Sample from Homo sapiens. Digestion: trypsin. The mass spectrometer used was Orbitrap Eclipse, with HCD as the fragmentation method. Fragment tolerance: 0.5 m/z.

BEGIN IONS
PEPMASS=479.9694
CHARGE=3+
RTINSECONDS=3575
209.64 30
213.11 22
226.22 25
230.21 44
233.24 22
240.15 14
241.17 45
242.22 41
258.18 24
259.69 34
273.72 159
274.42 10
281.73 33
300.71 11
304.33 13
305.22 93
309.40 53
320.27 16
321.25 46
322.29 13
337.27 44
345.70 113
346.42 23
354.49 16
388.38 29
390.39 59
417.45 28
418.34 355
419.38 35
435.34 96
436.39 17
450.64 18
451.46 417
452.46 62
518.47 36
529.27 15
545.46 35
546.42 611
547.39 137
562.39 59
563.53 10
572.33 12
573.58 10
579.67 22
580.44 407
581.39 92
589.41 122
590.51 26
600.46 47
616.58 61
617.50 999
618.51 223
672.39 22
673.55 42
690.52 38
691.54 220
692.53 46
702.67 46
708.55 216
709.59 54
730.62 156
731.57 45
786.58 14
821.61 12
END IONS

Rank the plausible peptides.
(+304.21)-LQALQEK(+304.21)
Confidence: almost certain, 99%

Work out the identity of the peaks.
226.22  y1++
273.72  b2++
390.39  a1
418.34  b1
419.38  b1 M+1
451.46  y1
452.46  y1 M+1
518.47  a2
546.42  b2
547.39  b2 M+1
580.44  y2
581.39  y2 M+1
589.41  a3
600.46  b3-NH3
617.50  b3
618.51  b3 M+1
690.52  y3-H2O
691.54  y3-NH3
692.53  y3-NH3 M+1
708.55  y3
709.59  y3 M+1
730.62  b4
731.57  b4 M+1
821.61  y4